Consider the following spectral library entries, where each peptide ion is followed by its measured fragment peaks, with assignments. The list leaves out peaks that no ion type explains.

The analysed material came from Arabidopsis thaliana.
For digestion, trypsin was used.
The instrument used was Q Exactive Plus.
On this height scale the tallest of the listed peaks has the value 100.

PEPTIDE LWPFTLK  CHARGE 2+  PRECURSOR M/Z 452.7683
70.066:15 "Imm-P", 84.081:6 "Imm-K-NH3", 86.097:78 "Imm-L/I", 120.081:4 "Imm-F", 129.102:12 "y1-H2O",
130.086:5 "y1-NH3", 147.113:13 "y1", 159.092:19 "Imm-W", 217.134:6 "int PF-CO", 242.186:2 "y2-H2O",
245.128:14 "int PF", 249.122:2 "int FT", 260.197:10 "y2", 272.176:60 "a2", 300.171:22 "b2",
303.186:8 "y5²⁺", 328.165:10 "int PFT-H2O", 343.234:3 "y3-H2O", 346.176:32 "int PFT", 361.245:23 "y3",
459.259:7 "int PFTL", 508.312:11 "y4", 587.354:7 "y5-H2O", 605.366:100 "y5", 791.443:2 "y6"
Confidence: 0.99

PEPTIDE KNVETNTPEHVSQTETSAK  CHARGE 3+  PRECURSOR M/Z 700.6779
147.113:24 "y1", 218.151:15 "y2", 226.118:30 "b2-NH3", 305.183:12 "y3", 406.232:15 "y4",
575.780:22 "b10²⁺", 657.325:25 "y12²⁺", 787.401:24 "b7", 851.408:100 "y8", 950.489:34 "y9",
986.467:25 "y18²⁺", 1013.490:38 "b9", 1313.650:28 "y12"
Confidence: 0.99

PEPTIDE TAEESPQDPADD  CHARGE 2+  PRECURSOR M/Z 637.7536
88.040:18 "Imm-D", 101.071:19 "Imm-Q", 134.044:30 "y1", 145.097:18 "a2", 173.092:35 "b2",
231.061:21 "y2-H2O", 249.071:53 "y2", 284.123:68 "b3-H2O", 302.133:26 "b3", 341.145:100 "int PQD",
399.149:38 "y4-H2O", 417.161:93 "y4", 428.179:18 "int SPQD", 518.206:36 "b5", 532.185:32 "y5",
757.302:30 "y7", 858.341:14 "b8"
Confidence: 0.99